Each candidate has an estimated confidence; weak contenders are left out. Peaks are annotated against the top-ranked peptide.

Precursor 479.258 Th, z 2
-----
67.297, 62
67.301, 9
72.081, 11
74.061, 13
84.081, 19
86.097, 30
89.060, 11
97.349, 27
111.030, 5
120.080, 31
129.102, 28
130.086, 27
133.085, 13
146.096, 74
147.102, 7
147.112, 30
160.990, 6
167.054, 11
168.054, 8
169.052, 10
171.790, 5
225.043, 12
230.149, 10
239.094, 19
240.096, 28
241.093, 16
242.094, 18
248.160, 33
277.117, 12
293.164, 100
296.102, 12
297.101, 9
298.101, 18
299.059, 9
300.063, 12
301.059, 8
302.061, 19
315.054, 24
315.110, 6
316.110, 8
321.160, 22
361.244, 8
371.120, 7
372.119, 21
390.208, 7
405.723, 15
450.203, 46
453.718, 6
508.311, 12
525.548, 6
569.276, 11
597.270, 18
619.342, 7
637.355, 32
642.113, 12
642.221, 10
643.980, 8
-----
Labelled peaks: [(147.112, "y_1 +K"), (248.160, "y_2 +T"), (361.244, "y_3 +L"), (508.311, "y_4 +F"), (637.355, "y_5 +E"), (321.160, "b_2 +[+26.0157]-FF"), (450.203, "b_3 +E"), (597.270, "b_4 +F"), (129.102, "y_1-H2O"), (130.086, "y_1-NH3"), (230.149, "y_2-H2O"), (619.342, "y_5-H2O"), (146.096, "a_1"), (293.164, "a_2"), (569.276, "a_4"), (277.117, "internal FE"), (74.061, "immonium T"), (84.081, "immonium K-NH3"), (86.097, "immonium L/I"), (120.080, "immonium F"), (147.102, "a_1 iso1")]
Interpretation: [+26.0157]-FFEFLTK [0.90]
Calculated mass: 956.5008 Da; Share of listed intensity explained: 54%; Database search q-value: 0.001; Source protein: D-dopachrome decarboxylase (DDT, A0A8C0PCE8); Organism: Canis lupus

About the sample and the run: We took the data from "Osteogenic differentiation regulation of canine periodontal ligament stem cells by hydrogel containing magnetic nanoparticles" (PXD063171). The biological material was derived from Canis lupus lupus. Experimental condition: material: periodontal ligament stem cells. Digestion enzyme: trypsin. MS/MS acquired on Q Exactive.